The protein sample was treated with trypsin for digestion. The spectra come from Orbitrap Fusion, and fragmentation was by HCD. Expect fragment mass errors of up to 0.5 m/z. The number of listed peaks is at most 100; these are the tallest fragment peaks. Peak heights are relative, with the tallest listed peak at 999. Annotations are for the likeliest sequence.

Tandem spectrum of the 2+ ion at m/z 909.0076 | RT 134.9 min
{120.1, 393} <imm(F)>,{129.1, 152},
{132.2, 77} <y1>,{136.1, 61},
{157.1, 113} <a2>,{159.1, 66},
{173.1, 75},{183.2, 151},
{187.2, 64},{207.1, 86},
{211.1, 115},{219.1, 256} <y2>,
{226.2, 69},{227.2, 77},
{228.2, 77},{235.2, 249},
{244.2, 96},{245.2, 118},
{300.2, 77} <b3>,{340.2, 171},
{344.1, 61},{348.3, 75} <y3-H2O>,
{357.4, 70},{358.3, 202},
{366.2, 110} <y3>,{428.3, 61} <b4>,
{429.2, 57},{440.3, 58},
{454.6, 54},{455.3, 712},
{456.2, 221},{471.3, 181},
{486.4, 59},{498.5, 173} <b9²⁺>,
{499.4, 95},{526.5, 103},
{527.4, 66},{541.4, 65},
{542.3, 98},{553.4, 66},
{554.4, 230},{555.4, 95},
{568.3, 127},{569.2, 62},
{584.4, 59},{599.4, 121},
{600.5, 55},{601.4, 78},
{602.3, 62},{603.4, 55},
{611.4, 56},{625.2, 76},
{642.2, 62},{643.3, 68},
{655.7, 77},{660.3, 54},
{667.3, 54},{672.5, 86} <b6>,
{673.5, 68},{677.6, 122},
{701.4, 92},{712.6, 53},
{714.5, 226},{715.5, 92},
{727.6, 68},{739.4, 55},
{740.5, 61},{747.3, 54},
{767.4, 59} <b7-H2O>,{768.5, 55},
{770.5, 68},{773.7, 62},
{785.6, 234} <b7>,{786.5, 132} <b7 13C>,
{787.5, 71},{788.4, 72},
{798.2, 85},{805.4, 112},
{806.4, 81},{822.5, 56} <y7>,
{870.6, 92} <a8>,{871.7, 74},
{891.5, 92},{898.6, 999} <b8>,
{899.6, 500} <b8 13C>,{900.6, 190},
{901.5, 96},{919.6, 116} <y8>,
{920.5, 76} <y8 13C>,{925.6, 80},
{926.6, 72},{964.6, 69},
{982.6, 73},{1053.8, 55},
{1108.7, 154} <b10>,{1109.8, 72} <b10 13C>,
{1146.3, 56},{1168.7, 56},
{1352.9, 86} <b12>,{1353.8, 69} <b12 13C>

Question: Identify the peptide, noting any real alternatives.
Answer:
1. AIDKPFLLPIEDVFSI | 0.99

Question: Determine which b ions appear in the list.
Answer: b3, b4, b6, b7, b8, b9, b10 and b12.